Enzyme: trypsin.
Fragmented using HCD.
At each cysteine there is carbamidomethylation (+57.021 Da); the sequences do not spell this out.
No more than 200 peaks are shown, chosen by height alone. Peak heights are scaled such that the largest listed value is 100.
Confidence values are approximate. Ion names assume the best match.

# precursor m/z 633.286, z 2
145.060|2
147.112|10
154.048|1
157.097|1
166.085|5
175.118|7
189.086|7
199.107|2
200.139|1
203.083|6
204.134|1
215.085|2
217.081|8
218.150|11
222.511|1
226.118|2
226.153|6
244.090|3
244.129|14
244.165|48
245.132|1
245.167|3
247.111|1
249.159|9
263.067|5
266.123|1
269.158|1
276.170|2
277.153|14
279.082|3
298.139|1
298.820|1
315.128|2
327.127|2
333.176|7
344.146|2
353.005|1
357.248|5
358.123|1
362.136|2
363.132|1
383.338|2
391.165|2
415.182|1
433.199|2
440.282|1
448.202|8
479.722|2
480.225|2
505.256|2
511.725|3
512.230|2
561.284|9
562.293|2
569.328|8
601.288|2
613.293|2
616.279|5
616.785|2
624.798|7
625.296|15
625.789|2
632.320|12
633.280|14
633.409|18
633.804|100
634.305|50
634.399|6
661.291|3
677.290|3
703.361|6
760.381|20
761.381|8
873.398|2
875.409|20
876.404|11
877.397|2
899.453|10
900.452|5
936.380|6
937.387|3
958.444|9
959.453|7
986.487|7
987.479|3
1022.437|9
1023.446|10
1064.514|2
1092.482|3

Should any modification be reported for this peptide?
Yes, record oxidation on M4.

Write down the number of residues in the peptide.
13 residues.

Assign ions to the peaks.
145.06 (b2); 147.11 (y1); 200.14 (y2-H2O); 218.15 (y2); 226.12 (b3-H2O); 244.09 (internal DGA); 244.13 (b3); 245.13 (b3 isotope); 315.13 (internal DGAA); 333.18 (y3); 344.15 (internal LDD); 362.14 (internal VM[Oxidation]D); 391.17 (b4); 415.18 (internal ALDD); 448.20 (y4); 511.73 (y10++); 512.23 (y10++ isotope); 561.28 (y5); 601.29 (precursor-CH4SO++); 703.36 (y7); 760.38 (y8); 761.38 (y8 isotope); 875.41 (y9); 958.44 (y10-CH4SO); 959.45 (y10-CH4SO isotope); 1022.44 (y10); 1023.45 (y10 isotope)

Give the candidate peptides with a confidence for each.
- SGVM[Oxidation]DGAALDDAK, firm, 99%

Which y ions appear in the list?
y1, y2, y3, y4, y5, y7, y8, y9 and y10.

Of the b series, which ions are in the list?
b2, b3 and b4.

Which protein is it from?
Large ribosomal subunit protein uL10 (rplJ, Q6MJ05, Bdellovibrio bacteriovorus), residues 117 to 129.

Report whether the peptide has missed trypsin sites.
Missed sites: 0.